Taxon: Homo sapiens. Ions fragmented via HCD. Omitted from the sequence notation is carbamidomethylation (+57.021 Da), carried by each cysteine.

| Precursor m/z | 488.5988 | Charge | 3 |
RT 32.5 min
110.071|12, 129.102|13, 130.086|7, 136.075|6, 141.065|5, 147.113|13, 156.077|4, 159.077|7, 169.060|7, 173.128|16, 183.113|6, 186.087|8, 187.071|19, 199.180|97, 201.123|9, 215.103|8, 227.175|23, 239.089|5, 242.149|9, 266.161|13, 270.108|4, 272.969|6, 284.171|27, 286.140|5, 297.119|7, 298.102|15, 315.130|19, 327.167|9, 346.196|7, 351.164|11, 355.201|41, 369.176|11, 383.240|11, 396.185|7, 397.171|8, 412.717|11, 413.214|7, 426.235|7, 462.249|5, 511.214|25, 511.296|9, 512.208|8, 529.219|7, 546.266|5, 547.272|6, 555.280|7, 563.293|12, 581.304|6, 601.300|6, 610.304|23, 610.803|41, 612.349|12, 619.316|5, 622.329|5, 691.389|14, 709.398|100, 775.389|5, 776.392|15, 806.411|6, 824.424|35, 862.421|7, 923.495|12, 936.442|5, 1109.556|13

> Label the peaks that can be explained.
{"y1": 147.113, "y2": 284.171, "y3": 383.240, "y4": 511.296, "y5": 612.349, "y6": 709.398, "y6++": 355.201, "y7": 824.424, "y7++": 412.717, "y8": 923.495, "y8++": 462.249, "y10": 1109.556, "y10++": 555.280, "y11++": 619.316, "b2": 227.175, "y1-H2O": 129.102, "y1-NH3": 130.086, "y2-H2O": 266.161, "y6-H2O": 691.389, "y6-H2O++": 346.196, "y7-H2O": 806.411, "y11-H2O++": 610.304, "y11-NH3++": 610.803, "a2": 199.180, "int. GE-CO": 159.077, "int. GE-H2O": 169.060, "int. QG": 186.087, "int. GE": 187.071, "int. VD": 215.103, "int. IQ": 242.149, "int. GEV": 286.140, "int. QGE-H2O": 297.119, "int. QGE": 315.130, "int. PTQ": 327.167, "int. PTQV": 426.235, "int. PTQVH": 563.293, "immonium H": 110.071}

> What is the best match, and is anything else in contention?
IIQGEVDPTQVHK
Probability correct: 0.99

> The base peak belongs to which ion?
The ion observed at m/z 709.398 is y6. It represents the last 6 residues (PTQVHK), charge 1+.

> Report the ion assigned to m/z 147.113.
What appears at m/z 147.113 is y1, namely the last residue (K), charge 1+.

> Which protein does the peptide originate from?
Tubulin gamma-2 chain (TUBG2, Q9NRH3), residues 323 to 335 (shared; other genes: 1).

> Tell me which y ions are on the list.
y1, y2, y3, y4, y5, y6, y7, y8, y10 and y11.